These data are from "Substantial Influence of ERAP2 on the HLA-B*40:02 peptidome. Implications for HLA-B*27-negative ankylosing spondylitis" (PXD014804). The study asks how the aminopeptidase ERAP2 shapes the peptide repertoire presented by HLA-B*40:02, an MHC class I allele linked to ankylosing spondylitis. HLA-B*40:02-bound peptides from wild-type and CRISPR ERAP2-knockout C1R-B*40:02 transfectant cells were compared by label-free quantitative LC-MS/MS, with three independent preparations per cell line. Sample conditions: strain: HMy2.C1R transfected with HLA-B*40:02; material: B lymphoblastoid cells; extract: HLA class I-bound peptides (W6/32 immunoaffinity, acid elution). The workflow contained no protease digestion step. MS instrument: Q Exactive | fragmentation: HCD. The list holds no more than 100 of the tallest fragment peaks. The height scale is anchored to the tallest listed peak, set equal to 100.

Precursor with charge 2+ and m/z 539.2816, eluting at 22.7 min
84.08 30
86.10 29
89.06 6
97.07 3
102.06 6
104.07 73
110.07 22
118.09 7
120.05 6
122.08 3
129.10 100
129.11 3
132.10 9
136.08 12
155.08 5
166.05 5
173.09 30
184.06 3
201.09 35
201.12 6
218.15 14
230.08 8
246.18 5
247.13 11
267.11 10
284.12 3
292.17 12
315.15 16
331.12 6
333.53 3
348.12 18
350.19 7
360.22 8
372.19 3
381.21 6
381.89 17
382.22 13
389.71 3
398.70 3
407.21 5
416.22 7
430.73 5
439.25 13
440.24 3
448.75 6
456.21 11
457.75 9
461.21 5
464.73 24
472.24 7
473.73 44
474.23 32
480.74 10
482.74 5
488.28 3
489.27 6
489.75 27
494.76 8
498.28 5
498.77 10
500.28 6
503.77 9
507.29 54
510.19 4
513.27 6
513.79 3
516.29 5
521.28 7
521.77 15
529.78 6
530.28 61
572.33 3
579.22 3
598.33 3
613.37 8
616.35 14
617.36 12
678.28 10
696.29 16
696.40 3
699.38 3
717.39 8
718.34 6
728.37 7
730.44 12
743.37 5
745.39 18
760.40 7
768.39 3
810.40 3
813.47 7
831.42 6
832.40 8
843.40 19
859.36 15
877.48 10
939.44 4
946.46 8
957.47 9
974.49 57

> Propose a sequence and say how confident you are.
AEM[Oxidation]LKENKV
Estimated probability: 90%

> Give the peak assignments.
84.08  immonium K-NH3
86.10  immonium L/I
102.06  immonium E
118.09  y1
173.09  a2
201.09  b2
246.18  y2
284.12  b3-CH4SO
348.12  b3
360.22  y3
430.73  y7-NH3(2+)
439.25  y7(2+)
461.21  b4
472.24  y4-NH3
480.74  b8(2+)
489.27  y4
494.76  y8-H2O(2+)
500.28  internal-KENK
503.77  y8(2+)
507.29  prec-CH4SO(2+)
530.28  prec-H2O(2+)
617.36  y5
718.34  b6
730.44  y6
768.39  b7-CH4SO
832.40  b7
877.48  y7
Likely co-fragmented peptide: HENESVYKA (2+, m/z 538.75): y2 218.15, b2 267.11, y3 381.21, b4 510.19, b6 696.29, y7 810.40, b7 859.36, y8 939.44